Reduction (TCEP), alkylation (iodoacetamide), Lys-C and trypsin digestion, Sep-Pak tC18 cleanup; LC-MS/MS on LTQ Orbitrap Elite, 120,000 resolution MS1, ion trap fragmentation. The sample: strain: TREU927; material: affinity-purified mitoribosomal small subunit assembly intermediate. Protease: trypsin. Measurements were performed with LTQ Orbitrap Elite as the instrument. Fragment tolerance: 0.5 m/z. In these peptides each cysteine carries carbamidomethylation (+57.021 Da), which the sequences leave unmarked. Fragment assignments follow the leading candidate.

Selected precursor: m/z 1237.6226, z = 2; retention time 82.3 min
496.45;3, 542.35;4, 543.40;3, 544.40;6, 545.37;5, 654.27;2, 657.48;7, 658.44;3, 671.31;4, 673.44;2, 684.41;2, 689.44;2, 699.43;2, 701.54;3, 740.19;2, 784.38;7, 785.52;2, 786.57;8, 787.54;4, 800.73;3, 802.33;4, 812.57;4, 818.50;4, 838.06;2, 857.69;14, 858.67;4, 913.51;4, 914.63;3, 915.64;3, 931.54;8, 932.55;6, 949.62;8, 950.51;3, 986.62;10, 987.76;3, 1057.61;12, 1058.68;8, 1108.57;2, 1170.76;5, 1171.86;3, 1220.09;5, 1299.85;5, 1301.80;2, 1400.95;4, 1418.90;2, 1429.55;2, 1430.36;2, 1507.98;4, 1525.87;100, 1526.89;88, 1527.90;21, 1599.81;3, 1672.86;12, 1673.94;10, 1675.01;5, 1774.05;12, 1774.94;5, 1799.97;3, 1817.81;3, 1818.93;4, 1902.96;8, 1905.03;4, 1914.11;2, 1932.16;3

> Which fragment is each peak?
y_5 657.48, y_6 786.57, y_7 857.69, y_8 986.62, y_9 1057.61, y_10 1170.76, y_11 1299.85, y_13 1525.87, y_14 1672.86, y_15 1774.05, y_16 1902.96, b_6 701.54, b_7 802.33, b_8 949.62, b_16 1817.81, y_13-H2O 1507.98, b_6-NH3 684.41, b_7-H2O 784.38, b_8-H2O 931.54, b_14-H2O 1599.81, b_16-H2O 1799.97, a_6 673.44, y_5 isotope 658.44, b_7-H2O isotope 785.52, y_6 isotope 787.54, y_7 isotope 858.67, b_8 isotope 950.51, y_8 isotope 987.76, y_9 isotope 1058.68, y_10 isotope 1171.86, y_13 isotope 1526.89, y_14 isotope 1673.94, y_15 isotope 1774.94, b_16 isotope 1818.93

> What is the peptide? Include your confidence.
IEESLETFPEELAEAELQLQR (almost certain, 99%)

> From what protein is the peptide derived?
Uncharacterized protein (Tb08.28L1.130, Q57YZ6), residues 160 to 180.

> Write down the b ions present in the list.
b6, b7, b8 and b16.

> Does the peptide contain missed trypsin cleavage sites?
No missed sites.